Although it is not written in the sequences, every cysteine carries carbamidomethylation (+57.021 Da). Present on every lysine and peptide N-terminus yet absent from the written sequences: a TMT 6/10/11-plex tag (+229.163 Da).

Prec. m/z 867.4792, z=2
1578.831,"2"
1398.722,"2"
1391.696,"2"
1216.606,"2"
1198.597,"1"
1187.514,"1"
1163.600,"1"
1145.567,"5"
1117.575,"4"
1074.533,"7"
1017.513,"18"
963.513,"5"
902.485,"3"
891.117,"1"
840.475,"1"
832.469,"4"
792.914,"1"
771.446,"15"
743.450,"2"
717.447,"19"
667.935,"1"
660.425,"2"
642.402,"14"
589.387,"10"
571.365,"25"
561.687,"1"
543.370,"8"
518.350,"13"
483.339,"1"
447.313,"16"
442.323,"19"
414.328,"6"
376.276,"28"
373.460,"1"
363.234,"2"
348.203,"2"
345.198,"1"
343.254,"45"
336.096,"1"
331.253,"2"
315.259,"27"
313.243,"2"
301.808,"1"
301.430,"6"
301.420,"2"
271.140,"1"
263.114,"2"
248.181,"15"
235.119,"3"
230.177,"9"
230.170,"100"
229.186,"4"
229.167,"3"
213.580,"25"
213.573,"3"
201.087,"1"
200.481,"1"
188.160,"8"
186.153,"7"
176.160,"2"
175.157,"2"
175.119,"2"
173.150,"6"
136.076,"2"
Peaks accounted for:
mz,ion
201.087,int. EA
230.170,whole tag
271.140,int. GAAA
315.259,a1
343.254,b1
376.276,y1
414.328,a2
442.323,b2
447.313,y2
518.350,y3
543.370,a3
571.365,b3
589.387,y4
642.402,b4
660.425,y5
717.447,y6
743.450,a5
771.446,b5
832.469,y7
902.485,b6
963.513,y8
1017.513,b7
1074.533,b8
1117.575,a9
1145.567,b9
1163.600,y10
1198.597,b10-H2O
1216.606,b10
1391.696,y12
ID: LVEAEMDGAAAAK
Posterior probability: 99%
Other possibilities: n/a
Formula: C69[13C]8H130N16[15N]2O24S | Theoretical neutral mass: 1732.9435 Da | Mass error: +0.2 ppm | Bond coverage: 12 of 12 | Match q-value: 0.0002 | Neutral mass: 1732.944 Da

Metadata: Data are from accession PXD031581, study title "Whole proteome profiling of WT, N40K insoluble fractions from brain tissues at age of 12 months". Sample origin: Mus musculus. For digestion, trypsin was used. The peptide ions were fragmented by HCD; the mass spectrometer was Q Exactive HF.